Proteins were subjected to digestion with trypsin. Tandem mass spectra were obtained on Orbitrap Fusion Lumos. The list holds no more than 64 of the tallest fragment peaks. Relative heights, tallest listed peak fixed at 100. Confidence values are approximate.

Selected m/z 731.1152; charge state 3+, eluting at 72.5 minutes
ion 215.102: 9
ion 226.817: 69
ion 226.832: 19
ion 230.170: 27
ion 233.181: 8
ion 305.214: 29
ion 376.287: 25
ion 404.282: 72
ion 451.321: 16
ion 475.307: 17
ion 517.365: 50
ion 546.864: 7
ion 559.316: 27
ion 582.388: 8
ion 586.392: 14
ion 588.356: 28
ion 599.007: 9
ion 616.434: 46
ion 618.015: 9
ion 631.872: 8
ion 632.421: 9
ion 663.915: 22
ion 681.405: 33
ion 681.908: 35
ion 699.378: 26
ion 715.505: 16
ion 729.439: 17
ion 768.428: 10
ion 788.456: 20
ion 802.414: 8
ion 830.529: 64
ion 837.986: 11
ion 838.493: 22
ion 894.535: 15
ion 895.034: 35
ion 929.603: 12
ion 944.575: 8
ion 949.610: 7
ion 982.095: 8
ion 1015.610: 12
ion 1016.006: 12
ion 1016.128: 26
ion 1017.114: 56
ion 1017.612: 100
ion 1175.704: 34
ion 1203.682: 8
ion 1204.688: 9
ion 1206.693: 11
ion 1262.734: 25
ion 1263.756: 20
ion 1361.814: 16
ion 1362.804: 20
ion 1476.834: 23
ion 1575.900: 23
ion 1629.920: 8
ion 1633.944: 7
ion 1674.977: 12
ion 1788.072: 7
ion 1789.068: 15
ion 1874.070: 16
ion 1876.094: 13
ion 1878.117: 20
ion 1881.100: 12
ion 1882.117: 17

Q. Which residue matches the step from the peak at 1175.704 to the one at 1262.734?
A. The spacing comes out at 87.030. That corresponds to serine (S), residue mass 87.032.

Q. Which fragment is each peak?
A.
215.102: int VD
305.214: intact tag
376.287: a1
404.282: b1
475.307: y5 2+
517.365: b2
588.356: y7 2+
616.434: b3
631.872: y8 2+
681.405: y9 2+
681.908: y9 2+ M+1
715.505: b4
788.456: y11 2+
830.529: b5
837.986: y12 2+
838.493: y12 2+ M+1
894.535: y13 2+
929.603: b6
949.610: y5
1175.704: y7
1262.734: y8
1361.814: y9
1476.834: y10
1575.900: y11
1674.977: y12

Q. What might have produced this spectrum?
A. [TMTpro]-VLVVDVSPETQLK[TMTpro]R
Confidence: firm